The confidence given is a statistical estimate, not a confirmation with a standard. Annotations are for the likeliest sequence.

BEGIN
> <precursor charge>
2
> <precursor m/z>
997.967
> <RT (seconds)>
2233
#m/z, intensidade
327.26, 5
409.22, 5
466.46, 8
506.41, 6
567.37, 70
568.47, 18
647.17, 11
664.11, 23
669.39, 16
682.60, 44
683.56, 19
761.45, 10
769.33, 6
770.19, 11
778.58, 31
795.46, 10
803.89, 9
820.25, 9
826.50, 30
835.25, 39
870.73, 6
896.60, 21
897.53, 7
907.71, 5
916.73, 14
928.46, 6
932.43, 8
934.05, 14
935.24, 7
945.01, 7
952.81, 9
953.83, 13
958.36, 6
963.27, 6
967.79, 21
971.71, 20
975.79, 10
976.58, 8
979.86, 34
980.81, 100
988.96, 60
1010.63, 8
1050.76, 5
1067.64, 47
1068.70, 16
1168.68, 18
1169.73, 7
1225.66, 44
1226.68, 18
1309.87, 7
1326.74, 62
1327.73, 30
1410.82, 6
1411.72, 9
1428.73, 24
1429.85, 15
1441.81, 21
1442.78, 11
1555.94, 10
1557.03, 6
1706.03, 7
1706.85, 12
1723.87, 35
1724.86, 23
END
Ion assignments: y3 at 409.22, y4 at 466.46, y5 at 567.37, y6 at 682.60, y7 at 795.46, y8 at 896.60, y9 at 1010.63, y10 at 1067.64, y11 at 1168.68, y12 at 1225.66, y13 at 1326.74, y13 2+ at 664.11, y14 at 1441.81, y15 at 1555.94, y15 2+ at 778.58, y16 2+ at 835.25, y17 2+ at 916.73, b2 at 327.26, b5 at 669.39, b8 at 928.46, b13 at 1428.73, b16 at 1723.87, y17-H2O 2+ at 907.71, b13-H2O at 1410.82, b13-NH3 at 1411.72, b16-H2O at 1706.03, b16-NH3 at 1706.85, prec-H2O 2+ at 988.96, y5 13C at 568.47, y6 13C at 683.56, y8 13C at 897.53, y10 13C at 1068.70, y11 13C at 1169.73, y12 13C at 1226.68, y13 13C at 1327.73, b13 13C at 1429.85, y14 13C at 1442.78, y15 13C at 1557.03, b16 13C at 1724.86
Possible sequences:
1. YYINDTGTGNTLDTGHPR (firm)
Modified residues: none
Monoisotopic mass: 1993.9130 Da
Backbone bonds with an ion: 16 of 17
Protein: Glycogen debranching enzyme GlgX (BAE27_09230, A0A1E7YMB0)

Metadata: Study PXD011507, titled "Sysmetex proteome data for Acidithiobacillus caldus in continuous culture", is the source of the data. The specimen is from Acidithiobacillus caldus. Reference proteome of the acidophilic sulfur-oxidising bacterium Acidithiobacillus caldus grown axenically in continuous culture, part of a biomining project studying planktonic and biofilm cells of single and mixed acidophile cultures on chalcopyrite. Conditions of this sample: strain: DSM 8584; genome: GCF_000175575.2; setting: axenic continuous culture, 38 °C; medium: Mackintosh basal salt medium with 5 mM potassium tetrathionate, pH 2.0. The protease used was trypsin. Data were collected with CID fragmentation on LTQ Orbitrap Elite. Expect fragment mass errors of up to 0.5 m/z.